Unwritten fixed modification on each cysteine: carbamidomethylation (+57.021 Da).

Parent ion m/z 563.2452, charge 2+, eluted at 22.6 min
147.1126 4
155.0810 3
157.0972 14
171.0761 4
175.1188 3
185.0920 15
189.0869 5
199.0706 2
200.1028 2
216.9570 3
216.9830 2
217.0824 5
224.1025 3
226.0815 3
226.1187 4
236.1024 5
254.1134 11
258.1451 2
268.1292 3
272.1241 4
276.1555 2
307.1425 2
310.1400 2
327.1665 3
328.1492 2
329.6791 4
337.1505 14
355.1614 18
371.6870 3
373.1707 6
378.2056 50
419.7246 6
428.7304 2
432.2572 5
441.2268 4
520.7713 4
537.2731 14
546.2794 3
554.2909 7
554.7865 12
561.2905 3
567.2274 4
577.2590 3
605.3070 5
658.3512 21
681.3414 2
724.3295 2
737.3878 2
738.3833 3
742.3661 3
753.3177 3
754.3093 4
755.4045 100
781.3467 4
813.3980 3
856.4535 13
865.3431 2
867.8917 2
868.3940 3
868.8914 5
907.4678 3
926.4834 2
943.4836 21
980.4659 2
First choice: DTQGFGEESR
Estimated confidence: good
Elemental formula: C45H68N14O20
Calculated mass: 1124.4734 Da
Matched intensity: 5%
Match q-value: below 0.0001
Species: Bos taurus
Observed mass: 1124.476 Da
Order taken from the database: D1-T2, G6-S9
Assigned peaks: y1+ at 175.1188; a2+ at 189.0869; b2-H2O+ at 199.0706; b2+ at 217.0824; y5+ at 577.2590; y6+ at 724.3295; y7+ at 781.3467

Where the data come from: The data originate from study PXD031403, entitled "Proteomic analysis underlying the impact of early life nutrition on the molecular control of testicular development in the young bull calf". The specimen is from Bos taurus. Recorded for this sample: material: testes parenchyma. Protease for the digest: trypsin. Fragmentation by HCD; spectra measured on Q Exactive.